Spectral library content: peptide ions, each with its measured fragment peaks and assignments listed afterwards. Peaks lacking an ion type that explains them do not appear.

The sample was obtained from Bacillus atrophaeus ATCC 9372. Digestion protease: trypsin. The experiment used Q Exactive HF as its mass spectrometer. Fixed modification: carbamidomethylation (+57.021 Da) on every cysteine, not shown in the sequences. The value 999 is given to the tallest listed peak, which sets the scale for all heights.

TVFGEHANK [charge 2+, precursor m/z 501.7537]
72.081	46	immonium V
74.061	23	a1
84.081	38	immonium K-NH3
110.071	51	immonium H
120.081	120	immonium F
129.102	107	y1-H2O
130.086	31	y1-NH3
147.113	122	y1
173.128	999	a2
201.123	194	b2
261.154	32	y2
332.192	14	y3
393.182	19	y7-NH3(2+)
395.165	20	internal GEHA
401.695	108	y7(2+)
451.232	23	y8(2+)
469.250	69	y4
471.196	50	internal FGEH
598.290	23	y5
655.316	109	y6
785.355	40	y7-NH3
802.384	278	y7
Certainty: high